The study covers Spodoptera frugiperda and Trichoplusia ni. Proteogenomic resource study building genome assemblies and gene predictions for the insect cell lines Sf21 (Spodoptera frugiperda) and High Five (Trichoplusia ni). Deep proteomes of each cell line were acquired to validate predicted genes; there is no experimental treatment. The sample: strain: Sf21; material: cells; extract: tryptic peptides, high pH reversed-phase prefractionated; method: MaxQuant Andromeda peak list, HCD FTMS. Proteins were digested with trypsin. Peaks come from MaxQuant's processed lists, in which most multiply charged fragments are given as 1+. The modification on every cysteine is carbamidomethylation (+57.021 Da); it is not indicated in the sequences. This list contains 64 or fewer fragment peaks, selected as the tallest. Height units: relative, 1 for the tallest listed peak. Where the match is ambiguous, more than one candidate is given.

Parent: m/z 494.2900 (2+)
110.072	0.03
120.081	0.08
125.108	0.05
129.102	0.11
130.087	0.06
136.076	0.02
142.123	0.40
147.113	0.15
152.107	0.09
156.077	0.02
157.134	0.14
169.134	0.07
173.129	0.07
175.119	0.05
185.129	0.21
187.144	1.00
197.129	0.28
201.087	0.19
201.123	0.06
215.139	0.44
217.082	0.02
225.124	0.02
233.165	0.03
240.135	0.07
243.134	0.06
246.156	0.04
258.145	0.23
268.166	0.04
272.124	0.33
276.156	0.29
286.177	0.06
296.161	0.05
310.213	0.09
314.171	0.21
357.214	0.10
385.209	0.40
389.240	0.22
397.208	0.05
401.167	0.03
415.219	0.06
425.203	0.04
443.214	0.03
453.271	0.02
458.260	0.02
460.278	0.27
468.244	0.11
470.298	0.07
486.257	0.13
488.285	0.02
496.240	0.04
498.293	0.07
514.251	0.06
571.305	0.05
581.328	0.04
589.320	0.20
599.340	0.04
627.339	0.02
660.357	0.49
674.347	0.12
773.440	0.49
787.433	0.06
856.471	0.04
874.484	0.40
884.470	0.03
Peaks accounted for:
mz,ion
147.11,y1
276.16,y2
389.24,y3
460.28,y4
589.32,y5
660.36,y6
773.44,y7
874.48,y8
215.14,b2
599.34,b6
129.10,y1-H2O
130.09,y1-NH3
258.15,y2-H2O
571.31,y5-H2O
856.47,y8-H2O
197.13,b2-H2O
310.21,b3-H2O
581.33,b6-H2O
187.14,a2
157.13,int. LA-CO
185.13,int. LA
201.09,int. AE
225.12,int. IE-H2O
243.13,int. IE
268.17,int. TLA-H2O
272.12,int. AEA
286.18,int. TLA
296.16,int. LAE-H2O
314.17,int. LAE
385.21,int. LAEA
415.22,int. TLAE
443.21,int. EAIE
Interpretation: ITLAEAIEK
Match confidence: 0.99
Theoretical neutral mass: 986.5648 Da; Residues whose order the peaks leave open: none